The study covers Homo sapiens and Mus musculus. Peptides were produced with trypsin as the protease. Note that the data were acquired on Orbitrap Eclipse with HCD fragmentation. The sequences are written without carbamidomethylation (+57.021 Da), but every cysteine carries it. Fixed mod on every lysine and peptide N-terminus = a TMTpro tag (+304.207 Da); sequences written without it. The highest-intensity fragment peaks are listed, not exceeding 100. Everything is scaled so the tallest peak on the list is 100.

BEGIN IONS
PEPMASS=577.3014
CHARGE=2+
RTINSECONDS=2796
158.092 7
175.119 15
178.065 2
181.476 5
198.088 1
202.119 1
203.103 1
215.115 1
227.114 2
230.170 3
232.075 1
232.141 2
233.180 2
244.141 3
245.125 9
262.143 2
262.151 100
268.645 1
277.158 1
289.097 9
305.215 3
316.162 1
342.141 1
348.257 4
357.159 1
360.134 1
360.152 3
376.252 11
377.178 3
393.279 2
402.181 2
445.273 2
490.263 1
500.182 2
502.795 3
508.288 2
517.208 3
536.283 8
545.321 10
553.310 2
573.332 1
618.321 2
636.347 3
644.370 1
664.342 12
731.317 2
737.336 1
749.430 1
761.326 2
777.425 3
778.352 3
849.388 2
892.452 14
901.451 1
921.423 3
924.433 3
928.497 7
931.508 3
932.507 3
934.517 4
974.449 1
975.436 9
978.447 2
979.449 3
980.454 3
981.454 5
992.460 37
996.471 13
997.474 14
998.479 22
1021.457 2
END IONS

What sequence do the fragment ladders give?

The precursor ion at m/z 577.3014 carries charge 2+, so its neutral mass is 1152.588 Da.

From the C-terminus, the y series, with water plus one proton (19.018) as its origin:
y1 175.119: +156.101 = R
y2 262.151: +87.032 = S
y3 377.178: +115.027 = D
y4 490.263: +113.085 = L/I
y5 618.321: +128.058 = Q
y6 778.352: +160.031 = C(+57.02)
Beyond the last y ion, up to the whole peptide (MH+): 375.24 = A with the terminal +304.21

The b ions, taken from the N-terminus, build up from a proton (1.007):
b1 376.252: +375.245 = A with the terminal +304.21
b2 536.283: +160.031 = C(+57.02)
b3 664.342: +128.059 = Q
b4 777.425: +113.083 = L/I
b5 892.452: +115.027 = D
Difference between MH+ less water and the last b ion: 243.13 = a gap that may be R + S (this step gives no order)

The matched sequence, ACQLDSR, has a theoretical mass of 1152.588 Da. Caveat: nothing in these steps tells L from I.

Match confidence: 0.99
Peak annotations:
158.092,y1-NH3
175.119,y1
244.141,y2-H2O
245.125,y2-NH3
262.151,y2
289.097,int(CQ)
305.215,whole tag
348.257,a1
360.152,y3-NH3
376.252,b1
377.178,y3
402.181,int(CQL)
490.263,y4
508.288,a2
517.208,int(CQLD)
536.283,b2
618.321,y5
636.347,a3
664.342,b3
749.430,a4
761.326,y6-NH3
777.425,b4
778.352,y6
892.452,b5